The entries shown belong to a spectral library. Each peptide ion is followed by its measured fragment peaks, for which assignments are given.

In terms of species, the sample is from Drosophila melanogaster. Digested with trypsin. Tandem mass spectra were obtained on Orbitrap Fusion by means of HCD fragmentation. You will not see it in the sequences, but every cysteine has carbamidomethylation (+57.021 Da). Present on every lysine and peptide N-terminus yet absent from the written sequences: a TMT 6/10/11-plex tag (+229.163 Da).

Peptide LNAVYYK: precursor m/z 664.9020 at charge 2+
[110.071,3] [120.081,4] [136.075,7] [imm Y] [173.149,5] [176.160,5] [186.087,4] [internal NA] [186.153,4] [188.159,10] [227.958,4] [229.167,3]
[230.170,100] [cleaved tag] [285.155,6] [internal NAV] [299.171,3] [315.259,19] [a1] [343.253,24] [b1] [376.275,29] [y1] [377.238,3] [429.302,4] [a2] [457.297,31] [b2] [472.296,3]
[500.339,19] [a3] [528.334,41] [b3] [539.338,30] [y2] [599.407,12] [a4] [627.402,44] [b4] [656.390,7] [p-NH3++] [702.402,40] [y3] [762.472,7] [a5] [790.465,26] [b5] [801.470,15] [y4]
[872.507,10] [y5] [953.529,8] [b6] [971.539,4] [986.551,18] [y6] [1099.634,7] [1153.645,3] [1170.671,20] [1171.668,24] [1173.678,9] [1174.674,10]
Probability correct: 99%

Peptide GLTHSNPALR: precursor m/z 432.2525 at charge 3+
[110.071,100] [imm H] [111.055,5] [115.086,3] [116.070,3] [141.102,3] [internal PA-CO] [158.092,5] [y1-NH3] [169.097,7] [internal PA] [175.119,23] [y1] [202.082,3] [internal SN] [228.650,5] [y4++]
[230.169,11] [cleaved tag] [268.645,11] [271.176,5] [y2-NH3] [282.181,2] [internal PAL] [283.683,2] [287.191,9] [b1] [288.202,2] [y2] [305.697,8] [319.695,7] [b4++] [349.213,3]
[354.205,7] [b5-H2O++] [359.240,6] [y3] [363.211,4] [b5++] [367.229,6] [372.280,12] [a2] [376.274,4] [388.714,3] [y7-H2O++] [400.275,23] [b2] [411.226,6] [b6-H2O++] [411.717,4] [b6-NH3++]
[420.233,5] [b6++] [439.266,7] [y4-NH3] [456.292,30] [y4] [457.333,3] [473.328,11] [a3] [483.313,10] [b3-H2O] [501.323,39] [b3] [553.309,3] [y5-NH3] [570.335,9] [y5] [657.367,23] [y6]
Probability correct: 99%

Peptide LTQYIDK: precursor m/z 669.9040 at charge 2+
[110.071,9] [136.076,17] [imm Y] [173.150,5] [175.119,7] [175.156,5] [176.159,10] [186.153,7] [188.160,8] [227.960,29] [230.114,8] [internal TQ]
[230.169,100] [cleaved tag] [302.124,5] [315.259,22] [a1] [343.253,26] [b1] [376.275,57] [y1] [400.274,6] [444.302,12] [b2] [491.303,23] [y2] [539.338,15] [544.366,8] [a3]
[545.408,6] [572.360,27] [b3] [592.329,7] [604.387,14] [y3] [707.430,9] [a4] [735.424,22] [b4] [767.451,11] [y4] [768.516,5] [848.507,7] [b5] [876.275,5]
[895.509,10] [y5] [963.536,17] [b6] [981.545,8] [996.556,25] [y6] [1109.641,11] [1163.662,7] [1180.681,20] [1181.675,24] [1183.682,12] [1184.683,15]
Probability correct: 99%

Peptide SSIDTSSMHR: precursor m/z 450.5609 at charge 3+
[110.071,41] [imm H] [116.070,7] [143.081,7] [144.065,5] [155.092,5] [156.076,5] [156.592,5] [y2++] [158.092,8] [y1-NH3] [161.092,5] [internal TS-CO] [171.076,10] [internal TS-H2O]
[175.119,53] [y1] [189.086,7] [internal TS] [193.123,16] [199.071,6] [230.170,14] [cleaved tag] [236.159,6] [252.145,11] [265.628,7] [y4++] [269.106,5] [internal MH] [295.151,18] [y2-NH3]
[312.177,26] [y2] [317.201,21] [b1] [376.238,24] [a2] [386.223,16] [b2-H2O] [404.233,100] [b2] [426.190,5] [y3-NH3] [443.217,23] [y3] [489.322,24] [a3] [513.224,6] [y4-NH3] [517.317,41] [b3]
[530.249,52] [y4] [560.359,5] [599.271,5] [y5-H2O] [600.254,6] [y5-NH3] [617.281,42] [y5] [632.344,84] [b4] [715.381,8] [b5-H2O] [718.328,19] [y6] [733.391,7] [b5] [833.355,11] [y7]
Probability correct: 99%